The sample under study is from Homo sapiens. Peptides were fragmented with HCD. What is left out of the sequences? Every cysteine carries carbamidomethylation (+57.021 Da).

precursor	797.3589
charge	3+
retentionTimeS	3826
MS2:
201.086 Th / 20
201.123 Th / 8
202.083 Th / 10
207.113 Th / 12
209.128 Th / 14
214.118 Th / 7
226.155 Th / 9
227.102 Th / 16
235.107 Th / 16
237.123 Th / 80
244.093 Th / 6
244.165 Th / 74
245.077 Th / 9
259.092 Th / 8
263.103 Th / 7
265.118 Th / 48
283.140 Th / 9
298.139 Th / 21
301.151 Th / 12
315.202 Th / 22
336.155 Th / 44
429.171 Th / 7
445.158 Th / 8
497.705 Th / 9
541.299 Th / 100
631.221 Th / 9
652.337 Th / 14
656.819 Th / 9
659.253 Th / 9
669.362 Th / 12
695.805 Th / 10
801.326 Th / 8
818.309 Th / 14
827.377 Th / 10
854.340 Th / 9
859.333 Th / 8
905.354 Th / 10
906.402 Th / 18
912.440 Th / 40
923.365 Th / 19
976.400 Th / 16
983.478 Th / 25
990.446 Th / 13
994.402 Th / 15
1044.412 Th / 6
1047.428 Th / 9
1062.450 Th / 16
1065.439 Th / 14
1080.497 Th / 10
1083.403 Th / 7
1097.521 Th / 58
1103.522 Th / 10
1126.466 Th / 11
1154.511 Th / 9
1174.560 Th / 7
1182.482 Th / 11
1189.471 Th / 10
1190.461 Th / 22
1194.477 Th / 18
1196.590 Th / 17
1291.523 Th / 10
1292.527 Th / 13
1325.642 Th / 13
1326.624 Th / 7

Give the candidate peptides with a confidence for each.
  TYAVDDEEAAEVNANEQPEAPK (0.99)

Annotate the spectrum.
541.30	y5
237.12	a2
244.17	y2
1097.52	y10
265.12	b2
336.16	b3
912.44	y8
983.48	y9
315.20	y3
298.14	internal PEA
201.09	internal EA
923.37	b8
1194.48	b11
1196.59	y11
235.11	internal YA
227.10	internal PE
994.40	b9
1065.44	b10
1325.64	y12
669.36	y6
207.11	internal YA-CO
1080.50	y10-NH3
905.35	b8-H2O
226.16	y2-H2O
1047.43	b10-H2O
245.08	internal DE
445.16	internal DEEA
259.09	internal EE
429.17	internal NANE
214.12	internal VN
244.09	internal NE